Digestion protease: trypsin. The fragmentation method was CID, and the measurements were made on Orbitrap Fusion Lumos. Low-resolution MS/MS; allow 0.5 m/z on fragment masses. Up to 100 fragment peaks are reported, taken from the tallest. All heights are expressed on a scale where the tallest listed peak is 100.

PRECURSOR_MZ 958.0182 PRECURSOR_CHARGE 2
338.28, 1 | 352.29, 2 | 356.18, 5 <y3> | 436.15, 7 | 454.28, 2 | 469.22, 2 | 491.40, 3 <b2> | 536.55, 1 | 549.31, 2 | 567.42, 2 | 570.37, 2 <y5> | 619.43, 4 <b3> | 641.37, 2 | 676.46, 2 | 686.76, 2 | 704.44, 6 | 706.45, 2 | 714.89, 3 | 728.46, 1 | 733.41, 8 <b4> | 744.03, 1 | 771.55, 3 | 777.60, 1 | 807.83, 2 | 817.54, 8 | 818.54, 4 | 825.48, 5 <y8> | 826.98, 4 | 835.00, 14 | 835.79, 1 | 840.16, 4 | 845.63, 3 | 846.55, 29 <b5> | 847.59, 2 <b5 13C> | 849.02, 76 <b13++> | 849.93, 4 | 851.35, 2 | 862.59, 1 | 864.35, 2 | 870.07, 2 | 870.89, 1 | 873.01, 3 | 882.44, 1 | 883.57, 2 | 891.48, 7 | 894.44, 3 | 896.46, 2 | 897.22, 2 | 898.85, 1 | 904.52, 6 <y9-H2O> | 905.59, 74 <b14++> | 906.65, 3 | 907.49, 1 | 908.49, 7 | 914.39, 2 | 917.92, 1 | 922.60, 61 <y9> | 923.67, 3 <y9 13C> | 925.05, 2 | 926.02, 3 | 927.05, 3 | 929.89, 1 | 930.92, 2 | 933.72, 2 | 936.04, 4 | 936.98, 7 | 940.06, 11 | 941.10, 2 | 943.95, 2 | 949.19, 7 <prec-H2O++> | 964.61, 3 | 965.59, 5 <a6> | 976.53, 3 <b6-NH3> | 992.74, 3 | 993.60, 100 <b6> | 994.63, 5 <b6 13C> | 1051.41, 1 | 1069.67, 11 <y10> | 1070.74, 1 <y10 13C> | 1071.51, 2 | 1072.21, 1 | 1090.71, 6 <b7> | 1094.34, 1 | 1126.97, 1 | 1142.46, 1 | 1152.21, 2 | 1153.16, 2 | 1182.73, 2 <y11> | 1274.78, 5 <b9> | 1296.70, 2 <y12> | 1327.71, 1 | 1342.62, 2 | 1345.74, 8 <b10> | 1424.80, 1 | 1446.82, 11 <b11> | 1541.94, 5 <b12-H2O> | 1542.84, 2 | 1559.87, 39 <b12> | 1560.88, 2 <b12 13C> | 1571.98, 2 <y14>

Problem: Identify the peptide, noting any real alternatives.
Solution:
1. (tmt)-NFQNIFPPSATLHLS, 99%